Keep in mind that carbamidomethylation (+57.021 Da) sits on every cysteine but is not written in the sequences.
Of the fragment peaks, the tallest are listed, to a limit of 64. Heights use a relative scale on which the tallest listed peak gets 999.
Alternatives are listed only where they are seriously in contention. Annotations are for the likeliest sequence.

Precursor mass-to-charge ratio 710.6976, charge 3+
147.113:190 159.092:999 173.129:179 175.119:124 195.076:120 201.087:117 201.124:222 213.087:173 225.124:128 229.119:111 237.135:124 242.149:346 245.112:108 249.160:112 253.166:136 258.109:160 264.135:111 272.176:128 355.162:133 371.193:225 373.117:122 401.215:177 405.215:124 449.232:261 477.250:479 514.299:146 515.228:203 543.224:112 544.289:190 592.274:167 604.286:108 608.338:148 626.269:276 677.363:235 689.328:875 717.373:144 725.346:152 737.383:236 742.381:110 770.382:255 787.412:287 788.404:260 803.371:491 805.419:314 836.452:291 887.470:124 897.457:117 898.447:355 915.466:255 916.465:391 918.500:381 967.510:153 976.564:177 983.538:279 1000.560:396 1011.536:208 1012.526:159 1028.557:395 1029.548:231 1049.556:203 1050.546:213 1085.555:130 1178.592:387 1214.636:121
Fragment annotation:
ion	m/z
y1	147.113
y4	477.250
y5	592.274
y6	689.328
y7	803.371
y8	916.465
b3	405.215
b6	787.412
b7	915.466
b8	1028.557
b9	1214.636
b4-NH3	544.289
b6-NH3	770.382
b7-H2O	897.457
b7-NH3	898.447
b7-H2O 2+	449.232
b8-NH3	1011.536
a2	264.135
a7	887.470
a8	1000.560
int. PD	213.087
int. QL	242.149
int. EQ	258.109
int. PEQ	355.162
int. EQL	371.193
int. PDC	373.117
int. PDCGL	543.224
immonium W	159.092
Possible peptides:
#1 QYLRPEQLWINPDCGLK, probability 0.99
Formula: C96H148N26O27S
Monoisotopic mass: 2129.0728 Da
Intensity explained: 55%
Bond coverage: 10 of 16
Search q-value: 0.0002
From protein: 5-methyltetrahydropteroyltriglutamate--homocysteine S-methyltransferase (MMYC01_210175, A0A175VRB1)
Residues: 724-740
Neutral mass: 2129.071 Da
Order not shown by the fragments: Q1-L3, R4-E6, C14-L16

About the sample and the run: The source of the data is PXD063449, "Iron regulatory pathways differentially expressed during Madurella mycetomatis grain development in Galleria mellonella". The origin of the sample is Madurella mycetomatis. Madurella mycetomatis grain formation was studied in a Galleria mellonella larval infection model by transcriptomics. Enzyme used for proteolysis: trypsin. Peptides were fragmented with HCD and the spectra were recorded on Q Exactive.